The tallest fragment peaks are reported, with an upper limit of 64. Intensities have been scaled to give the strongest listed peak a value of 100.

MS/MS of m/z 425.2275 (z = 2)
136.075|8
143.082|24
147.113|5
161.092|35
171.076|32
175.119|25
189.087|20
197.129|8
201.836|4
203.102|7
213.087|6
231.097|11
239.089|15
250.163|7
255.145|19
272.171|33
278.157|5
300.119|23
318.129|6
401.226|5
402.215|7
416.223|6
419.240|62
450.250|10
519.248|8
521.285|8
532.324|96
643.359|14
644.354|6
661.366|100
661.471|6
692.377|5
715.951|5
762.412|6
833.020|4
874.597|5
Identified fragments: 161.092 [a(2)], 171.076 [b(2)-H2O], 175.119 [y(1)], 189.087 [b(2)], 203.102 [int TE-CO], 213.087 [int TE-H2O], 231.097 [int TE], 255.145 [y(2)-NH3], 272.171 [y(2)], 300.119 [b(3)-H2O], 318.129 [b(3)], 401.226 [y(3)-H2O], 402.215 [y(3)-NH3], 416.223 [precursor-H2O^2], 419.240 [y(3)], 532.324 [y(4)], 643.359 [y(5)-H2O], 661.366 [y(5)], 762.412 [y(6)]
Suggested sequence: STEIFPR (0.99)
Mods: none; Monoisotopic mass: 848.4392 Da; Share of listed intensity explained: 79%; Bond coverage: 6 of 6; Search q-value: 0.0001; From protein: ALK and LTK ligand 1 (Alkal1, J3QPP8); Protein positions: 60-66; Organism: Mus musculus; Observed mass: 848.440 Da; Stretches of unproven order: none

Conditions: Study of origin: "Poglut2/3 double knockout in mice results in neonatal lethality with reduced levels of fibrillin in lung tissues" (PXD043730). The sample was obtained from Mus musculus. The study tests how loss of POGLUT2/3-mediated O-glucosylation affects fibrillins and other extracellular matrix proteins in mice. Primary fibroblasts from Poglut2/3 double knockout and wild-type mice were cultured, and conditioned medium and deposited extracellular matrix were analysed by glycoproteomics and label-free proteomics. Peptides were generated by digestion with trypsin. Acquired on Q Exactive with HCD.